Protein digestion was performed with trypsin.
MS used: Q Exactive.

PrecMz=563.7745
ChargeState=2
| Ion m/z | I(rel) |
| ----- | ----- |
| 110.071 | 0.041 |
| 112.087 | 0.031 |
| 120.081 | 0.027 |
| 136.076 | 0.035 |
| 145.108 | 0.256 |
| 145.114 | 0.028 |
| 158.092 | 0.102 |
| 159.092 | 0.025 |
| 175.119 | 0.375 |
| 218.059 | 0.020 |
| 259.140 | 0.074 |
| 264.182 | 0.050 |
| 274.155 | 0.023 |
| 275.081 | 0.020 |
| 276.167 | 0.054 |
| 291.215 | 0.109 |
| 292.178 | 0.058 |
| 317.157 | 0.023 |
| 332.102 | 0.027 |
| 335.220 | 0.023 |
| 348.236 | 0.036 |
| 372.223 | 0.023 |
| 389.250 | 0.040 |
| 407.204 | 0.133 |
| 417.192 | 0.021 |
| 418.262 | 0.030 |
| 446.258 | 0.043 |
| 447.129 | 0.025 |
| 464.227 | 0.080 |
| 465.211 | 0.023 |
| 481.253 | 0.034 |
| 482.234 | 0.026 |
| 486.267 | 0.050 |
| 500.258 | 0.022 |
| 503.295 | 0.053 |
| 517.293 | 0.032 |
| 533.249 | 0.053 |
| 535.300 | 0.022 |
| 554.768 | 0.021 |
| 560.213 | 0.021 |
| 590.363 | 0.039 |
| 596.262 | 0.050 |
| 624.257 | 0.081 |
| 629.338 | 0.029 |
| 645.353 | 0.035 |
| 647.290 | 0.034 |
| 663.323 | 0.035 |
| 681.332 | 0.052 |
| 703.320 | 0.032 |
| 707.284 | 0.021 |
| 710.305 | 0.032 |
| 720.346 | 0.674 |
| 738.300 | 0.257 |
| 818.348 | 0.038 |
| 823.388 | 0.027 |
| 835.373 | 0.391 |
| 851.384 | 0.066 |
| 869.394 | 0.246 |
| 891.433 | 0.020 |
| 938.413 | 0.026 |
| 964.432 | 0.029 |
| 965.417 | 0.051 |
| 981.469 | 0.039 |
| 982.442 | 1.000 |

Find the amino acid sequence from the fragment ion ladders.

Precursor m/z 563.7745 at 2+ works out to 1125.534 Da neutral mass.

y series read C-terminus first; origin at water plus a proton (19.018):
y1 175.119: +156.101 = R
y2 276.167: +101.048 = T
y3 389.250: +113.083 = L/I
y4 503.295: +114.045 = N
y5 663.323: +160.028 = C(+57.02)
y6 720.346: +57.023 = G
y7 835.373: +115.027 = D
Gap between the last y ion and the whole peptide (MH+): 291.17 = F with the terminal +144.10

In the b series, reading runs from the N-terminus and begins at a proton (1.007):
b1 292.178: +291.171 = F with the terminal +144.10
b2 407.204: +115.026 = D
b3 464.227: +57.023 = G
b4 624.257: +160.030 = C(+57.02)
b5 738.300: +114.043 = N
b6 851.384: +113.084 = L/I
From the final b ion to the whole peptide (MH+ minus water): 257.15 = a gap that could be R + T

The spectrum is assigned to [+144.1021]-FDGC[+57.0215]NLTR, calculated mass 1125.536 Da. These steps cannot tell L from I.

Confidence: 0.99
Assignments: y(6) = 720.346, y(7) = 835.373, y(1) = 175.119, b(5) = 738.300, intact tag = 145.108, b(2) = 407.204, y(1)-NH3 = 158.092, b(4) = 624.257, b(3) = 464.227, y(2)-NH3 = 259.140, b(6) = 851.384, b(1) = 292.178, y(2) = 276.167, y(4) = 503.295, a(4) = 596.262, a(1) = 264.182, y(4)-NH3 = 486.267, y(3) = 389.250, y(7)-NH3 = 818.348, y(5) = 663.323, y(6)-NH3 = 703.320, a(5) = 710.305, imm. R-NH3 = 112.087, imm. F = 120.081, int(GC[+57.0215]N) = 332.102, a(6) = 823.388, int(DGC[+57.0215]N) = 447.129, y(3)-NH3 = 372.223, parent-H2O 2+ = 554.768, int(C[+57.0215]N) = 275.081, int(GC[+57.0215]) = 218.059